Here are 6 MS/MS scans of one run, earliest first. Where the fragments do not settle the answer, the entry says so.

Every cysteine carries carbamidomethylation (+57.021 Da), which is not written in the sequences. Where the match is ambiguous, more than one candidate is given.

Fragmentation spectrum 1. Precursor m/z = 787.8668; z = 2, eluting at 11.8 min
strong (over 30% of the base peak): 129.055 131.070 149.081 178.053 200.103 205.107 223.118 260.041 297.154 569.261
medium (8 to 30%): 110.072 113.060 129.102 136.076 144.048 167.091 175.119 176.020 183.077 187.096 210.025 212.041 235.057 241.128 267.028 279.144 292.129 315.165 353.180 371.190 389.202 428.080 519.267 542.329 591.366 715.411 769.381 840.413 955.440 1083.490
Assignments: y1 175.119, y4 569.261, y6 769.381, y7 840.413, y8 955.440, y9 1083.490, b2 200.103, b2-NH3 183.077, Imm-H 110.072, Imm-Y 136.076
Ranking:
- AQYQQDASLPHCR as its M+1 isotope 99%

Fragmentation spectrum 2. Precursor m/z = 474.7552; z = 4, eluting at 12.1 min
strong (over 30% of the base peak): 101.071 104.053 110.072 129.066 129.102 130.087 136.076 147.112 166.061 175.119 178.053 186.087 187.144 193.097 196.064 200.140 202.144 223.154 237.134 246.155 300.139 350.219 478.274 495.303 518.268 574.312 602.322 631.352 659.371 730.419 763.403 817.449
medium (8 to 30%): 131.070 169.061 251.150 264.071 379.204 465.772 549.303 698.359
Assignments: y1 147.112, y6 574.312, y8 817.449, y9(2+) 465.772, y12(2+) 602.322, b2 237.134, b3 350.219, b4 478.274, y1-H2O 129.102, y1-NH3 130.087, Imm-Q 101.071, Imm-H 110.072
Ranking:
- VHLQQSGSELRSPGSSVK 90%

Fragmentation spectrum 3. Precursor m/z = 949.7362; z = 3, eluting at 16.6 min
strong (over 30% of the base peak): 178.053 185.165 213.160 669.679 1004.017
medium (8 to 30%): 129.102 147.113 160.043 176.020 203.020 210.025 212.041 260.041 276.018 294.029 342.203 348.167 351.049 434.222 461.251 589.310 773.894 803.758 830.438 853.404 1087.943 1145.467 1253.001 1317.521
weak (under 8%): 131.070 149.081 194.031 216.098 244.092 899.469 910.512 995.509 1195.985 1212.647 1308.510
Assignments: y4 434.222, y8 853.404, y20(2+) 1087.943, y22(2+) 1195.985, y23(2+) 1253.001, y24(2+) 1317.521, b2 213.160, b3 342.203, y24-H2O(2+) 1308.510, a2 185.165
Ranking:
- VIENTDGSEEEMDARDSDFNGTKASE as its M+1 isotope 90%

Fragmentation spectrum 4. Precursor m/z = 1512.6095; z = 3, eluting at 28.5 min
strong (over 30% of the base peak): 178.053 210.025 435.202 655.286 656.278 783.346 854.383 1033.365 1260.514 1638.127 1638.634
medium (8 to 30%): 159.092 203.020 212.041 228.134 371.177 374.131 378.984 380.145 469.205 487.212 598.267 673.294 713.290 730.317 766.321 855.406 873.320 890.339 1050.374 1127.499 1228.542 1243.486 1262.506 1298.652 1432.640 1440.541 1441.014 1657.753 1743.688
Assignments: y3 435.202, y4 598.267, y5 655.286, y6 783.346, y7 854.383, y9 1127.499, y10 1228.542, y12 1432.640, y14 1657.753, y23(2+) 1440.541, y27(2+) 1638.634, b2 228.134, b5 487.212, b6 673.294, b7 730.317, b8 890.339, b9 1050.374, b11 1260.514, y6-NH3 766.321, b5-H2O 469.205, b7-NH3 713.290, b8-NH3 873.320, b11-NH3 1243.486, internal CPI 371.177, internal NSGD 374.131, Imm-W 159.092
Ranking:
- LNSGDWGCCPIPEAVCCSDN[+0.9840]QHCCPQGFTCLAQGYCQK 60%
- LNSGDWGCCPIPEAVCCSDNQ[+0.9840]HCCPQGFTCLAQGYCQK 15%
- LNSGDWGCCPIPEAVCCSDNQHCCPQGFTCLAQGYCQK as its M+1 isotope 5%
- something unlisted 20%

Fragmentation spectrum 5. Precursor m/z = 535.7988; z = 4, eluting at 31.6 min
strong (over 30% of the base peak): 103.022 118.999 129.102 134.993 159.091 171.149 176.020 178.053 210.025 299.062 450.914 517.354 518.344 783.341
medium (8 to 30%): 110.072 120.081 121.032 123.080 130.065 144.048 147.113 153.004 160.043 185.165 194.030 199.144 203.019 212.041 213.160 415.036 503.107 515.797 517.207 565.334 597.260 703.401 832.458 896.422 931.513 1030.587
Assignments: y1 147.113, y6 703.401, y7 832.458, y8 931.513, y9 1030.587, y9(2+) 515.797, y10(2+) 565.334, b6 597.260, b7 783.341, b8 896.422, y1-H2O 129.102, Imm-H 110.072, Imm-W 159.091
Ranking:
- AHSSVDWLIVVVENDAKKK as its M+2 isotope 99%

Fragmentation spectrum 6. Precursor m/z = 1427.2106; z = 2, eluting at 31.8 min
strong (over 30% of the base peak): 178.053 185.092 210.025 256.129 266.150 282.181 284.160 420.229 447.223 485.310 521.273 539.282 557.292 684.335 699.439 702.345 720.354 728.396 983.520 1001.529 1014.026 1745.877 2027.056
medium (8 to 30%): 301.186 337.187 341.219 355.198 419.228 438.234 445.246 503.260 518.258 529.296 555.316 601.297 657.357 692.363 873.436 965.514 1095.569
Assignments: b6 557.292, b7 720.354, b2-H2O 185.092, b3-H2O 256.129, b6-H2O 539.282, b7-H2O 702.345, a6 529.296, a7 692.363, internal PSV-H2O 266.150, internal PSV 284.160, internal APSV 355.198, internal PSVY 447.223, internal PSVYPL 657.357
Ranking:
- TTAPSVYPLVPGCSDTSGSSVTLGCLVK 60%
- something unlisted 40%

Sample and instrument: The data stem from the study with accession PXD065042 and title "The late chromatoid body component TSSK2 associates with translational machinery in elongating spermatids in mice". Sample organism: Mus musculus. Experimental condition: strain: C57BL/6; material: testis lysate; treatment: anti-TSSK2 immunoprecipitation; extract: co-immunoprecipitation on Protein G beads. The sample was digested using trypsin. MS/MS on Q Exactive HF, fragmentation by HCD.